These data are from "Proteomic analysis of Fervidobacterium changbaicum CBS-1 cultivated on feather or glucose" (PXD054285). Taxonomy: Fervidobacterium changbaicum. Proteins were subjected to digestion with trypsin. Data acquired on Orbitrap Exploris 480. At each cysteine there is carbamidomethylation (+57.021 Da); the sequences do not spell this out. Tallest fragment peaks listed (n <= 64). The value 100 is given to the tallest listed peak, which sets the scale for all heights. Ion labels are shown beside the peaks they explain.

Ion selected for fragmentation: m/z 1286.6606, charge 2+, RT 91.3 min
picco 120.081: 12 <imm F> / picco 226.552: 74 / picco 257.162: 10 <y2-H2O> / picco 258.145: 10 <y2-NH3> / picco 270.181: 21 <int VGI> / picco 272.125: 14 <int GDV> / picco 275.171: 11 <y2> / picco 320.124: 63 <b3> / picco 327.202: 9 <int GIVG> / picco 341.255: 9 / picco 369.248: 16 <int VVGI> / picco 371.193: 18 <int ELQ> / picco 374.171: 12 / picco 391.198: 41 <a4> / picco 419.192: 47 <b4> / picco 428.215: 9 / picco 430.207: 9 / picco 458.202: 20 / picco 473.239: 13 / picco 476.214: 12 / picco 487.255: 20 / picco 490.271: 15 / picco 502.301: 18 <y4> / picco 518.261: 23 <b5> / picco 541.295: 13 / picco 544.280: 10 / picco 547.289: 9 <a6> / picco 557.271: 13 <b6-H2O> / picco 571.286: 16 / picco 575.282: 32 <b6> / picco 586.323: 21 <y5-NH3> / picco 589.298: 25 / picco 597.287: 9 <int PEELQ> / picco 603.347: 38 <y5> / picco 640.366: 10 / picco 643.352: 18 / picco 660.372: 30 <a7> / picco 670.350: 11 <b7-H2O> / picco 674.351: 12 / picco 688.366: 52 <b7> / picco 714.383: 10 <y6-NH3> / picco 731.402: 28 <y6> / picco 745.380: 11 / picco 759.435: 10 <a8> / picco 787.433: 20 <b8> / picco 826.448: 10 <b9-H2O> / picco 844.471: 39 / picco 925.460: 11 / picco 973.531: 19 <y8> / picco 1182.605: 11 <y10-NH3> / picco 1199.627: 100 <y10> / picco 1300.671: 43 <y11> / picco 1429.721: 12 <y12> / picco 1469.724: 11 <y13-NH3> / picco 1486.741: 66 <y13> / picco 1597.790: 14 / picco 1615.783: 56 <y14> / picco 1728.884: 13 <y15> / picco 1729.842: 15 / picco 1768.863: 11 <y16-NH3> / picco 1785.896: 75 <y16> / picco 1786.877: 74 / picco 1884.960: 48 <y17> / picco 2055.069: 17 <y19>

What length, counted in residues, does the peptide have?
Number of residues: 24.

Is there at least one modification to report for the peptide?
No.

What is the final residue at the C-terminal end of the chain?
Lysine, i.e. K.

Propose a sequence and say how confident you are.
FGDVVGIVGIEGETPEELQTNIQK (secure, 99%)

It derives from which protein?
M42 family peptidase (CBS1_07220, A0AAE5XCM4), residues 98 to 121.

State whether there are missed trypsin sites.
None were missed.

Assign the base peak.
m/z 1199.627: y10, the last 10 residues (PEELQTNIQK), charge 1+.